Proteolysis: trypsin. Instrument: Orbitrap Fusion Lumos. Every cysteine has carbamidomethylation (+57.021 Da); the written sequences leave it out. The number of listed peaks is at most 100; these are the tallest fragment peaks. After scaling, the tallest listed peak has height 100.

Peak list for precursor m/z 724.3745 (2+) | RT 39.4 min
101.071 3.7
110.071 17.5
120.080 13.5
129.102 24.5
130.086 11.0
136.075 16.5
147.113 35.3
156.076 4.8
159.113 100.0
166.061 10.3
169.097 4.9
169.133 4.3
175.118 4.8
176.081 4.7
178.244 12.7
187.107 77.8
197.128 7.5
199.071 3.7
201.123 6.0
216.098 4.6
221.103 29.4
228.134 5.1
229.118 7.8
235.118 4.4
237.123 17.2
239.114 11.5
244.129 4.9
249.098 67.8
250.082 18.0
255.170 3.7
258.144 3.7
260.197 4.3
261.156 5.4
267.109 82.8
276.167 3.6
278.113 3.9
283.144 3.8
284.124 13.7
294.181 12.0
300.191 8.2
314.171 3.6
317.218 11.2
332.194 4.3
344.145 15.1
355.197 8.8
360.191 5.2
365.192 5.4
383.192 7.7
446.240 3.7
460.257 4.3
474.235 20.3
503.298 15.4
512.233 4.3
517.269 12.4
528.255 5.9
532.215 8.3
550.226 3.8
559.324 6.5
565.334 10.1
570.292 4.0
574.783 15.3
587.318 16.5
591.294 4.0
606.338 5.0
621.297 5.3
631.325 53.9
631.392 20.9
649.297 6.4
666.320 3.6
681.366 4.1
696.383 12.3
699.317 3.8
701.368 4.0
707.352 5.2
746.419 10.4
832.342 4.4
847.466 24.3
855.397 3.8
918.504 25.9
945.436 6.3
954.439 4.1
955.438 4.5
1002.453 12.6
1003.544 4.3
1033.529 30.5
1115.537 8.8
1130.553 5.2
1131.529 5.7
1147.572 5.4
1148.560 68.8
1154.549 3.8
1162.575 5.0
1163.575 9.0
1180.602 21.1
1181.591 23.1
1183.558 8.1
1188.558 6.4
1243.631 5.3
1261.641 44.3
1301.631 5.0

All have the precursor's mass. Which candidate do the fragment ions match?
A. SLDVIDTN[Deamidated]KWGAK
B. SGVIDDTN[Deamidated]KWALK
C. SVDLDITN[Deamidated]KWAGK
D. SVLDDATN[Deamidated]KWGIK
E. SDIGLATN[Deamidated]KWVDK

D, which is SVLDDATN[Deamidated]KWGIK.

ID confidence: 0.99
Fragment assignments:
y_1-H2O 129.102
y_1-NH3 130.086
y_1 147.113
a_2 159.113
b_2-H2O 169.097
b_2 187.107
LD-CO internal 201.123
LD internal 229.118
N[Deamidated]K internal 244.129
y_2 260.197
b_3 300.191
y_3 317.218
LDD internal 344.145
y_4 503.298
b_5-H2O 512.233
y_9^2 517.269
y_10^2 574.783
y_11^2 631.325
y_5 631.392
y_6 746.419
y_7 847.466
y_8 918.504
y_9 1033.529
y_10-H2O 1130.553
b_10 1131.529
y_10 1148.560
b_11 1188.558
y_11-H2O 1243.631
y_11 1261.641
b_12 1301.631